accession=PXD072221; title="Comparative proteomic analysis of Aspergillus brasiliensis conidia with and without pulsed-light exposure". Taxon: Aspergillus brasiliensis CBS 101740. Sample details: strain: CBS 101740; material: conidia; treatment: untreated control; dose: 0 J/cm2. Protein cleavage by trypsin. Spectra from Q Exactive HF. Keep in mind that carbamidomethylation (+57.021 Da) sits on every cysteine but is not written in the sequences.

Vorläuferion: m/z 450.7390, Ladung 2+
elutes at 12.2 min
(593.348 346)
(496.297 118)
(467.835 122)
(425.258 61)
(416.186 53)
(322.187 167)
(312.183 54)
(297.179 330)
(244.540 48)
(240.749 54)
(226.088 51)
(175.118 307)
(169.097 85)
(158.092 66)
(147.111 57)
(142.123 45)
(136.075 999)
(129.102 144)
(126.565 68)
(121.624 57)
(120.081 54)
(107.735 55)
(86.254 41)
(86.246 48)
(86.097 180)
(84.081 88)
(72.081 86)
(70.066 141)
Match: SGYPAIHR
Probability correct: 98%
Alternatives: none in contention
Chemical formula: C40H61N13O11
Mass error: +2.3 ppm
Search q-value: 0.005
Source protein: Glutathione S-transferase omega-like 2 (ASPBRDRAFT_59296, A0A1L9U5A7)
Position in protein: 1381-1388
Organism: Aspergillus brasiliensis
Order taken from the database: S1-Y3
Ion assignments: 70.066 is immonium P, 86.097 is immonium L/I, 136.075 is immonium Y, 158.092 is y1-NH3, 169.097 is internal-PA, 175.118 is y1, 297.179 is y5(2+), 312.183 is y2, 322.187 is internal-AIH, 425.258 is y3, 496.297 is y4, 593.348 is y5